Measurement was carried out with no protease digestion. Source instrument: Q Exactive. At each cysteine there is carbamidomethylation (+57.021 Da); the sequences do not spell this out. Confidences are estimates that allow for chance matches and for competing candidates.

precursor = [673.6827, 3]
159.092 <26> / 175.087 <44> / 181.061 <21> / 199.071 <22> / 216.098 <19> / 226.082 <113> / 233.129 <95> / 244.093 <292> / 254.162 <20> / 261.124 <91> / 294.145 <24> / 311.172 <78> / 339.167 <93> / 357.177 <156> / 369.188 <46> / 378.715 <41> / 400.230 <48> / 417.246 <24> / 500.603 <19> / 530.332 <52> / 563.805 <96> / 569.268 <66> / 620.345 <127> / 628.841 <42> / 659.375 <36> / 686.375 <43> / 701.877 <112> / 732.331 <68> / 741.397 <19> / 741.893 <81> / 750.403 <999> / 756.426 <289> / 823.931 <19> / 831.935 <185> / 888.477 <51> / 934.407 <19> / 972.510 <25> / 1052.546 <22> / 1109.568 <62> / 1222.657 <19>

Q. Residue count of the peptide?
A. The peptide has 17 residues.

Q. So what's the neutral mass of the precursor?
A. The value is 2018.026 Da, the product of (m/z − 1.00728) and 3.

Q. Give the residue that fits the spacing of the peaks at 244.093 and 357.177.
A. The step is 113.084; leucine or isoleucine (L/I) has residue mass 113.084 and matches it.

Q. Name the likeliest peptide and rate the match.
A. ENLYPYLGPSTLRDRPQ (confident, 99%)

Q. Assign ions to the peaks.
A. 216.10: a2, 226.08: b2-H2O, 233.13: internal-YP-CO, 244.09: b2, 254.16: internal-RP, 261.12: internal-YP, 339.17: b3-H2O, 357.18: b3, 369.19: internal-DRP, 400.23: y3, 563.81: y10(2+), 620.35: y11(2+), 701.88: y12(2+), 741.40: y13-H2O(2+), 741.89: y13-NH3(2+), 750.40: y13(2+), 831.94: y14(2+), 888.48: y15(2+), 1052.55: y9-NH3, 1109.57: y10-NH3, 1222.66: y11-NH3

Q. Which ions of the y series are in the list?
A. y3, y10, y11, y12, y13, y14 and y15.

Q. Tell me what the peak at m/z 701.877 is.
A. That's y12(2+) at m/z 701.877, in other words the last 12 residues (YLGPSTLRDRPQ), charge 2+.

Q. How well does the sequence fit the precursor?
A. The theoretical m/z is 673.6813, which gives an error of +2.0 ppm.

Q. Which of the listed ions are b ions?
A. b2 and b3.